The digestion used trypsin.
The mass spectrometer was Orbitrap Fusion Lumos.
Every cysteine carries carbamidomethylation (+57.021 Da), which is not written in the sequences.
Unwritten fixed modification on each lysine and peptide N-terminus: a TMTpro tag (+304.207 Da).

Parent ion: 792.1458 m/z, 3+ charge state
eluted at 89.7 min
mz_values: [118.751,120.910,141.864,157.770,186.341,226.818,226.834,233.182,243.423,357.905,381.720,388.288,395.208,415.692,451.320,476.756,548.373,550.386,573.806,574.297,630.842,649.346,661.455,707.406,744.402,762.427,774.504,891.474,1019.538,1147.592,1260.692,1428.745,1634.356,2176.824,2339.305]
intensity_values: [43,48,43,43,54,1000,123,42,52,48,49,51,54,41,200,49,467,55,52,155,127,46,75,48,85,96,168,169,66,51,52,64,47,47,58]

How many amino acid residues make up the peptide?
15 amino acid residues.

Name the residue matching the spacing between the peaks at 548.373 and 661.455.
The gap equals 113.082 and corresponds to leucine or isoleucine (L/I), which has a residue mass of 113.084.

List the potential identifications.
SEQLEQQLQVLLLPK
Estimated probability: 99%

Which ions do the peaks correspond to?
{"y1": 451.320, "y2": 548.373, "b3": 649.346, "y3": 661.455, "b4": 762.427, "b5": 891.474, "b6": 1019.538, "b7": 1147.592, "b8": 1260.692}